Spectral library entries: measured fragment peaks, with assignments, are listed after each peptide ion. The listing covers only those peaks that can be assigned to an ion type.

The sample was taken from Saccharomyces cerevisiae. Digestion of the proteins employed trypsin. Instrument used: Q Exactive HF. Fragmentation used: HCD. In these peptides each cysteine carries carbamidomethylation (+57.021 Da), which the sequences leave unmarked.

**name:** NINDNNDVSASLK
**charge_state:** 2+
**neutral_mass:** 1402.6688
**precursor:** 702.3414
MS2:
129.102 = 32 "y1-H2O"; 130.086 = 8 "y1-NH3"
147.113 = 17 "y1"; 200.139 = 100 "a2"
228.134 = 18 "b2"; 260.197 = 7 "y2"
347.231 = 10 "y3"; 418.265 = 10 "y4"
505.298 = 27 "y5"; 604.372 = 10 "y6"
719.388 = 8 "y7"; 833.432 = 9 "y8"
947.476 = 8 "y9"; 1062.494 = 9 "y10"
1159.514 = 7 "y11-NH3"; 1176.549 = 22 "y11"
Posterior probability: 0.99

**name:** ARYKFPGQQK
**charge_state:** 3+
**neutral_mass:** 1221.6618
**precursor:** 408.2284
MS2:
101.071 = 11 "immonium Q"; 120.081 = 57 "immonium F"
129.102 = 100 "y1-H2O"; 130.086 = 16 "y1-NH3"
136.076 = 13 "immonium Y"; 147.113 = 17 "y1"
211.119 = 19 "b2-NH3"; 228.145 = 9 "b2"
251.150 = 7 "b4-H2O 2+"; 279.155 = 13 "y5 2+"
283.140 = 15 "int(PGQ)"; 460.249 = 11 "y4"
519.306 = 26 "b4"; 557.304 = 20 "y5"
Posterior probability: 0.99